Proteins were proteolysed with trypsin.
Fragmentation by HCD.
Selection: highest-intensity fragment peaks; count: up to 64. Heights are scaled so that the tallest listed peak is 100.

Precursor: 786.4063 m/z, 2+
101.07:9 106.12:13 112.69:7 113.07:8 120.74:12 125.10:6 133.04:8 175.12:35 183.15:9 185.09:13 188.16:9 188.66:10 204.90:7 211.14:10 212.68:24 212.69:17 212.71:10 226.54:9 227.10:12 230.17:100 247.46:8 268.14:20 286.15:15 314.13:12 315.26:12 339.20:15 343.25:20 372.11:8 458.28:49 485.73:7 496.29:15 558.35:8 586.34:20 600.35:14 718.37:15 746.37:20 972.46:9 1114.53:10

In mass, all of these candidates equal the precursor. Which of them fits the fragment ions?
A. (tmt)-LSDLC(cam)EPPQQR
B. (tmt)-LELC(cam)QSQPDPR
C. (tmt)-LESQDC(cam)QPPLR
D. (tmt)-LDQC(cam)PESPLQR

It is D, (tmt)-LDQC(cam)PESPLQR.

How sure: 99%
Peaks accounted for:
- 230.17: cleaved tag
- 458.28: b2
- 175.12: y1
- 343.25: b1
- 586.34: b3
- 746.37: b4
- 339.20: internal PLQ
- 286.15: y2-NH3
- 496.29: y4-NH3
- 718.37: a4
- 600.35: y5
- 314.13: internal PES
- 315.26: a1
- 1114.53: y9
- 972.46: b6
- 101.07: immonium Q
- 558.35: a3
- 133.04: immonium C(cam)